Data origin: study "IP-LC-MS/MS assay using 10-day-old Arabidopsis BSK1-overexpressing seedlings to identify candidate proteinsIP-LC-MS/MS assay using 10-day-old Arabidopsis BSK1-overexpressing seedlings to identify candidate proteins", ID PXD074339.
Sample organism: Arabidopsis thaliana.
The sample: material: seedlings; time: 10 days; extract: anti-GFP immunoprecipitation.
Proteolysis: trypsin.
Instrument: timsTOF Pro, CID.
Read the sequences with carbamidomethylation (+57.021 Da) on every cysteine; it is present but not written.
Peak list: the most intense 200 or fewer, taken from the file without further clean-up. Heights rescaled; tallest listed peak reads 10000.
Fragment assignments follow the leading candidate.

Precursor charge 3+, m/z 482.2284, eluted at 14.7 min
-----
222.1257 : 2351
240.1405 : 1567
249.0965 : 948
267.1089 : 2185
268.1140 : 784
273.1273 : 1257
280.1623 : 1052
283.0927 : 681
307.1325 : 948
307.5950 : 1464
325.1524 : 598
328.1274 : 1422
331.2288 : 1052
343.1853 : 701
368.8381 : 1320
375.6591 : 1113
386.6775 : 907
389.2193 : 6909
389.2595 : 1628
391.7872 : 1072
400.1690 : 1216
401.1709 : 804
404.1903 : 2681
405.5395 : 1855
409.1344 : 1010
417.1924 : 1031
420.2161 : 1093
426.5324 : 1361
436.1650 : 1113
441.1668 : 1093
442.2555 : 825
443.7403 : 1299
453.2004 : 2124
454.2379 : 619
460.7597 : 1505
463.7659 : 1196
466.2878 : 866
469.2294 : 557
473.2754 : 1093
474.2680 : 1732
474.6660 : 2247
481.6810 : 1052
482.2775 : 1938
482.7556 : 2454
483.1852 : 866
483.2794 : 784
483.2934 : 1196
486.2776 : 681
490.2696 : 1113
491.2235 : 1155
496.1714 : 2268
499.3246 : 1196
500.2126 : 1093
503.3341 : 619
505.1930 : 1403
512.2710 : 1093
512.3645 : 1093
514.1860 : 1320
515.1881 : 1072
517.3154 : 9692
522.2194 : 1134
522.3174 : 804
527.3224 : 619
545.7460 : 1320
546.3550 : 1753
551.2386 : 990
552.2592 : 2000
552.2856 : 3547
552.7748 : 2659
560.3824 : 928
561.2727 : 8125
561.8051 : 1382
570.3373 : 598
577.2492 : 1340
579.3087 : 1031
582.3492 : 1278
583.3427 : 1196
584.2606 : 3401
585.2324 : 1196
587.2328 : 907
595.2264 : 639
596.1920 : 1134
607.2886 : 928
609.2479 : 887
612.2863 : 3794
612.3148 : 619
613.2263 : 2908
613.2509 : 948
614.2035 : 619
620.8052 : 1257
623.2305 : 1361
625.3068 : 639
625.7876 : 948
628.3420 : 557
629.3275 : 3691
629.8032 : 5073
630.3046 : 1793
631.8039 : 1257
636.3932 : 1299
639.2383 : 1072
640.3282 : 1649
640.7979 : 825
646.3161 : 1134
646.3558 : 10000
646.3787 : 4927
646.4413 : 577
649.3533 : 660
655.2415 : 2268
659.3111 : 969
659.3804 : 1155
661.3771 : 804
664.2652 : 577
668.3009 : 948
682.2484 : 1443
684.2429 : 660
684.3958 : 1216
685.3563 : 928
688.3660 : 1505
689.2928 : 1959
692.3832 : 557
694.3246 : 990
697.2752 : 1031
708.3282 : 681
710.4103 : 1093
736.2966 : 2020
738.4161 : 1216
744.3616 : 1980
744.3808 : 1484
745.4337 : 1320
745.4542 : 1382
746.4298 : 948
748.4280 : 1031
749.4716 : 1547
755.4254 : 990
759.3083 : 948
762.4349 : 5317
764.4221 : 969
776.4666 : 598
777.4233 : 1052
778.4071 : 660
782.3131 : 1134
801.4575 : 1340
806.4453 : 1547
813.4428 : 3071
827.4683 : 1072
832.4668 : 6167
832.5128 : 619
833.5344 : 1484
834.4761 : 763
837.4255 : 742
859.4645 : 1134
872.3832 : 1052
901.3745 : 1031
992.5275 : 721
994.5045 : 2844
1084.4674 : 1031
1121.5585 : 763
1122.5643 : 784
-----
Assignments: {"389.2193": "y3", "517.3154": "y4", "646.3558": "y5", "745.4337": "y6", "832.4668": "y7", "561.2727": "y9++", "629.8032": "y10++", "613.2263": "b4", "400.1690": "b6++", "629.3275": "y5-NH3", "682.2484": "b5-H2O", "585.2324": "a4", "630.3046": "y10++ M+1"}
Peptide: WHECSVEKVDR
P(correct): 99%
Not ruled out: n/a
Modified residues: only the fixed ones | Calculated mass: 1443.6565 Da | Cleavages seen: 7 of 10 | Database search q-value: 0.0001 | Order not shown by the fragments: E3-C4, V9-R11